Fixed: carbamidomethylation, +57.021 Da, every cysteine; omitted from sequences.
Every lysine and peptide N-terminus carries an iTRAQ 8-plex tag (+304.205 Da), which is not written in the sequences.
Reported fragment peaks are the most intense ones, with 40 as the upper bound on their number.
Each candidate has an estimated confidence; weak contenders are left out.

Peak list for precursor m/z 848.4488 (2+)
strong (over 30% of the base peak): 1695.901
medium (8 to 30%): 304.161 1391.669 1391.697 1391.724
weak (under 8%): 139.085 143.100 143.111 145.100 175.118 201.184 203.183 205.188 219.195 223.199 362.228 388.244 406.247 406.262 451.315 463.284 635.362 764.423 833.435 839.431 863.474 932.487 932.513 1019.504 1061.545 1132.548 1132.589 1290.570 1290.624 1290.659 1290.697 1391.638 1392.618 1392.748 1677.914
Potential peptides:
  TGTAEVSSILEER, 0.99
Modifications: only the fixed ones; Monoisotopic mass: 1694.8993 Da; Error: -9.6 ppm; Matched intensity: 58%; Bonds covered: 8 of 12; From protein: ATP synthase subunit alpha (ATP5F1A, A0ABI7YD11); Protein positions: 46-58
Marked peaks: 1695.901: prec, 304.161: y2, 175.118: y1, 1392.748: b11, 932.513: y8, 1290.659: y12, 1061.545: y9, 1132.589: y10, 463.284: b2, 833.435: y7, 932.487: b7-H2O, 406.262: b1, 863.474: b6, 635.362: b4, 764.423: b5

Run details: Biological source: Felis catus. Recorded for this sample: time: 7 days post-infection. The peptides come from proteins digested with trypsin. MS instrument: TripleTOF 5600.